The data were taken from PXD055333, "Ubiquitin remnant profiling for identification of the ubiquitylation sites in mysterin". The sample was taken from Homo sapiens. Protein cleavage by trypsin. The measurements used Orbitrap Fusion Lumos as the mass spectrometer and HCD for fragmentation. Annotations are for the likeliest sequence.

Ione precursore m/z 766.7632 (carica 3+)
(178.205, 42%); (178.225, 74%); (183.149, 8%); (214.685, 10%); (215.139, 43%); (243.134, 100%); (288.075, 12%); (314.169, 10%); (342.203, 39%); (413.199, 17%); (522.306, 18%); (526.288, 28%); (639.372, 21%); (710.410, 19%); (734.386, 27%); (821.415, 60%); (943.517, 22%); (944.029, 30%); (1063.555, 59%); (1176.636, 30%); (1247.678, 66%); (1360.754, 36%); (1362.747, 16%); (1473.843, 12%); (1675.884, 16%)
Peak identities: 522.306 (y4+), 734.386 (y6+ +PD), 821.415 (y7+ +S), 1063.555 (y8+ +K(gg)), 1176.636 (y9+ +I), 1247.678 (y10+ +A), 1360.754 (y11+ +I), 1473.843 (y12+ +I), 1675.884 (y14+ +SD), 943.517 (y16++ +PI), 243.134 (b2+ +LE), 342.203 (b3+ +V), 710.410 (b7+), 215.139 (a2+), 526.288 (internal PISDI), 639.372 (internal PISDII)
Peptide: LEVAPISDIIAIK(gg)SPDTFVR [0.99]
Modified residues: a diglycine remnant of ubiquitin on K13
Matched intensity: 73%
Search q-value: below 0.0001
Order not fixed by the main ion series: L1-E2, P5-I6, P15-D16, T17-R20